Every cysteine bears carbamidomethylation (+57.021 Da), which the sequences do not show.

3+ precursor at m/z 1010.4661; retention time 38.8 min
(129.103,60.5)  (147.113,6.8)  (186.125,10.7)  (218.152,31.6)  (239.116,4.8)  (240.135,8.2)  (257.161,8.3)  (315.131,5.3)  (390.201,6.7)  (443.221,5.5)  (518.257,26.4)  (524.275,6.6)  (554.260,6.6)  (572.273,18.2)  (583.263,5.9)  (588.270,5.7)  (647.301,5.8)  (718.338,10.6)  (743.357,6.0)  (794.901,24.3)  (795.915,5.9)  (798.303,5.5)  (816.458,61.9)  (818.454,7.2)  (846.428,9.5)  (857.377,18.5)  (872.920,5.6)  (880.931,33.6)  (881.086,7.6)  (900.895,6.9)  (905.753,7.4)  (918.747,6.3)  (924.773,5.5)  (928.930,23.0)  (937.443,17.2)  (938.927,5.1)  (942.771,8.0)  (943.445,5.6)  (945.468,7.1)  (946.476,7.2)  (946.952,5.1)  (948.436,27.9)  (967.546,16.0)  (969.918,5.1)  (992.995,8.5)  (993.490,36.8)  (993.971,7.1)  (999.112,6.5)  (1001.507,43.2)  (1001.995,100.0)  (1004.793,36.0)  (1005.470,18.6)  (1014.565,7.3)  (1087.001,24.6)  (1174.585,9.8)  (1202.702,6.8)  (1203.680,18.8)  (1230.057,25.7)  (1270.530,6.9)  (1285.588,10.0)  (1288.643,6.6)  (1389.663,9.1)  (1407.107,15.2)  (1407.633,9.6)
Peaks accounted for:
- y1 +K, 147.113
- y2 +A, 218.152
- y4 +GD, 390.201
- y6 +GA, 518.257
- y7 +E, 647.301
- y8 +A, 718.338
- y9 +K, 846.428
- y14, 1389.663
- y16^2+ +AK, 794.901
- y18^2+ +GD, 880.931
- y22^2+, 1087.001
- y29^3+, 948.436
- b4, 315.131
- b5 +K, 443.221
- b6 +E, 572.273
- b9 +GNN, 857.377
- y1-H2O, 129.103
- b6-H2O, 554.260
- precursor-NH3^3+, 1004.793
- internal AGK, 257.161
Peptide candidates:
1) ADAGKEGNNPAEN(deam)GDAKTDQAQKAEGAGDAK (fairly confident)
PTMs: deamidation on N13
Calculated monoisotopic mass: 3028.3606 Da
Precursor error: +5.2 ppm
Source protein: Non-histone chromosomal protein HMG-17 (HMGN2, P05204)
Position in protein: 60-90
Measured neutral mass: 3028.376 Da
Residues the ladder does not order: A1-D2, A3-G4, G7-N9, P10-N13, G14-D15, A16-K17, T18-Q22, G26-A27, G28-D29

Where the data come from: This one is from Homo sapiens. Conditions of this sample: material: cell line; strain: IOSE397. enzyme=trypsin. These are HCD spectra.